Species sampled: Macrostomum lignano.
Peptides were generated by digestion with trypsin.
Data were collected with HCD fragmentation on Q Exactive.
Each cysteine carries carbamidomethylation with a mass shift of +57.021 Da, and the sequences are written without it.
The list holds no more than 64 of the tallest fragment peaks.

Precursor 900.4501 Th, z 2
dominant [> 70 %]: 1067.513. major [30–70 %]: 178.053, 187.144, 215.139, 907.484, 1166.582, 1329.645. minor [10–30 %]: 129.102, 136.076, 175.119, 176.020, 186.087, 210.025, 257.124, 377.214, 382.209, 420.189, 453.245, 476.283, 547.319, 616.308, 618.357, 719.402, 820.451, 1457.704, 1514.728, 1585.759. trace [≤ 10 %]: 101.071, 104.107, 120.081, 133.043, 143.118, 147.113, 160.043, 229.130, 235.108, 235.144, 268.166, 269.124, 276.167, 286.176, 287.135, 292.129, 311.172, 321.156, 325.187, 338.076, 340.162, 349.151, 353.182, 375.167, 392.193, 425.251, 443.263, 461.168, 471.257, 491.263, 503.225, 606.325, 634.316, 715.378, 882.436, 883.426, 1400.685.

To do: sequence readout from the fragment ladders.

The 2+ precursor ion, m/z 900.4501, has neutral mass 1798.886 Da.

y ions, from the C-terminus, starting at water plus a proton (19.018):
y1 175.119: +156.101 = R
y2 276.167: +101.048 = T
y3 377.214: +101.047 = T
y4 476.283: +99.069 = V
y5 547.319: +71.036 = A
y6 618.357: +71.038 = A
y7 719.402: +101.045 = T
y8 820.451: +101.049 = T
y9 907.484: +87.033 = S
y10 1067.513: +160.029 = C(+57.02)
y11 1166.582: +99.069 = V
y12 1329.645: +163.063 = Y
y13 1400.685: +71.040 = A
y14 1457.704: +57.019 = G
y15 1514.728: +57.024 = G
y16 1585.759: +71.031 = A
Intact peptide (MH+) less the final y ion: 214.13 = possibly L/I + T (order not shown)

b ions: N-terminus first, starting mass one proton (1.007):
b2 215.139: +214.132 = possibly L/I + T (order not shown)
b3 286.176: +71.037 = A
b ion 471.257: +185.081 = possibly A + N, or G + Q (order not shown)
b ion 634.316: +163.059 = Y

Result: [214.132]AGGAYVCSTTAAVTTR, incomplete where a mass is shown.

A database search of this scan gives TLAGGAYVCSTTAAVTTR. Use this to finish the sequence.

The gap of 214.132 is TL, calculated 214.132.
Peptide mass: 1798.888 Da (calculated).

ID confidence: 0.99
Ion assignments: {"y1": 175.12, "y2": 276.17, "y3": 377.21, "y4": 476.28, "y5": 547.32, "y6": 618.36, "y7": 719.40, "y8": 820.45, "y9": 907.48, "y10": 1067.51, "y11": 1166.58, "y12": 1329.65, "y13": 1400.69, "y14": 1457.70, "y15": 1514.73, "y16": 1585.76, "b2": 215.14, "b3": 286.18, "b6": 471.26, "b7": 634.32, "b3-H2O": 268.17, "b4-H2O": 325.19, "b5-H2O": 382.21, "b6-H2O": 453.25, "b7-H2O": 616.31, "b8-H2O": 715.38, "a2": 187.14, "a6": 443.26, "a7": 606.33, "internal AGG": 186.09, "internal AY": 235.11, "internal AGGA": 257.12, "internal GAY": 292.13, "internal GGAY": 349.15, "C(cam) immonium": 133.04, "Y immonium": 136.08}